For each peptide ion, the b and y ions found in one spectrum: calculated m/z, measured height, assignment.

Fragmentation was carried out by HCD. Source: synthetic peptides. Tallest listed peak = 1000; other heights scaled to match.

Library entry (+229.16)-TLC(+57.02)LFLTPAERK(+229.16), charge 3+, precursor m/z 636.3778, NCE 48
{266.692, 120} "y2^2+"; {331.218, 670} "b1"; {376.276, 660} "y1"; {415.258, 110} "y5^2+"; {444.302, 530} "b2"; {465.782, 20} "y6^2+"; {522.324, 20} "y7^2+"; {595.858, 30} "y8^2+"
{604.333, 1000} "b3"; {661.419, 10} "y3"; {717.417, 540} "b4"; {732.416, 30} "y10^2+"; {829.509, 180} "y5"; {864.485, 260} "b5"; {930.557, 60} "y6"; {977.569, 40} "b6"
{1043.641, 60} "y7"; {1078.617, 20} "b7"; {1190.709, 70} "y8"; {1303.794, 30} "y9"

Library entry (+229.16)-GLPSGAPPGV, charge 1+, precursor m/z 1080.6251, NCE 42
{175.108, 30} "y2"; {272.160, 880} "y3"; {287.192, 1000} "b1"; {369.213, 660} "y4"; {400.276, 890} "b2"; {497.328, 50} "b3"; {584.361, 210} "b4"; {641.382, 350} "b5"
{712.419, 60} "b6"

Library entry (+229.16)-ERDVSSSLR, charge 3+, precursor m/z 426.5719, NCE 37
{175.119, 1000} "y1"; {258.161, 110} "b2^2+"; {288.203, 80} "y2"; {315.674, 380} "b3^2+"; {359.213, 100} "b1"; {365.208, 40} "b4^2+"; {375.235, 200} "y3"; {408.724, 80} "b5^2+"
{452.240, 170} "b6^2+"; {460.251, 100} "y8^2+"; {462.267, 450} "y4"; {495.756, 260} "b7^2+"; {549.299, 740} "y5"; {630.341, 40} "b3"; {648.367, 280} "y6"; {763.394, 170} "y7"
{903.473, 70} "b6"; {990.505, 40} "b7"